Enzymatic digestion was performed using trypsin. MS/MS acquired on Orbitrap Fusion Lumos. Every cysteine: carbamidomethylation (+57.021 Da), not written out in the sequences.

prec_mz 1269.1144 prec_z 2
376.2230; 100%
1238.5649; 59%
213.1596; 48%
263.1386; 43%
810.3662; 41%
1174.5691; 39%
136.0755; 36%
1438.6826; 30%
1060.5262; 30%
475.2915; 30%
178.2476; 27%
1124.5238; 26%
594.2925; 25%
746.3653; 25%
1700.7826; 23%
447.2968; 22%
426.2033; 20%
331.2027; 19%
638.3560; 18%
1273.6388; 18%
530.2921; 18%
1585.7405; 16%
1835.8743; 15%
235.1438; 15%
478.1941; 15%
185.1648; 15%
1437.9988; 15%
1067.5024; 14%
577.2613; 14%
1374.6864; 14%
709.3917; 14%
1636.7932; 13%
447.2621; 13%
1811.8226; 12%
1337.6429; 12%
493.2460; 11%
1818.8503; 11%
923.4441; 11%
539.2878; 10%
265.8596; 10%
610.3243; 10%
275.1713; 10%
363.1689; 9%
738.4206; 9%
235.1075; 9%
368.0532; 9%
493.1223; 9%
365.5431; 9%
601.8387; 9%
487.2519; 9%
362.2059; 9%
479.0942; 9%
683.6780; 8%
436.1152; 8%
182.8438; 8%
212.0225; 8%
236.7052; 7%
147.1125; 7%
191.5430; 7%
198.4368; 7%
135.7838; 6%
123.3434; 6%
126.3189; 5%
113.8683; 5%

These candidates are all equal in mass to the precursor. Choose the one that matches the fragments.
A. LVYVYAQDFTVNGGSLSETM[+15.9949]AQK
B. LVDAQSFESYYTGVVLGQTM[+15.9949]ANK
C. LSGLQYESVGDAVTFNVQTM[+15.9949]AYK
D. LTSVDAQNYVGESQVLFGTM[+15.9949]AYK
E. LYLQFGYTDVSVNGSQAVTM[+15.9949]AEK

(A)
Tally of matched b and y ions: 18 for A, 2 for B, 1 for C, 1 for D and 2 for E.

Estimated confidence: 99%
Ion assignments: 147.1125 (y1) | 275.1713 (y2) | 493.2460 (y4) | 594.2925 (y5) | 810.3662 (y7) | 923.4441 (y8) | 1067.5024 (y10) | 1124.5238 (y11) | 1238.5649 (y12) | 1337.6429 (y13) | 1438.6826 (y14) | 1585.7405 (y15) | 1700.7826 (y16) | 213.1596 (b2) | 376.2230 (b3) | 475.2915 (b4) | 638.3560 (b5) | 709.3917 (b6) | 530.2921 (y5-CH4SO) | 577.2613 (y5-NH3) | 746.3653 (y7-CH4SO) | 1060.5262 (y11-CH4SO) | 1174.5691 (y12-CH4SO) | 1273.6388 (y13-CH4SO) | 1374.6864 (y14-CH4SO) | 1811.8226 (y17-NH3) | 1835.8743 (y18-CH4SO) | 185.1648 (a2) | 447.2968 (a4) | 235.1075 (internal YA) | 235.1438 (internal VY-CO) | 263.1386 (internal VY) | 362.2059 (internal VYV) | 363.1689 (internal YAQ) | 426.2033 (internal YVY) | 478.1941 (internal YAQD) | 136.0755 (imm(Y))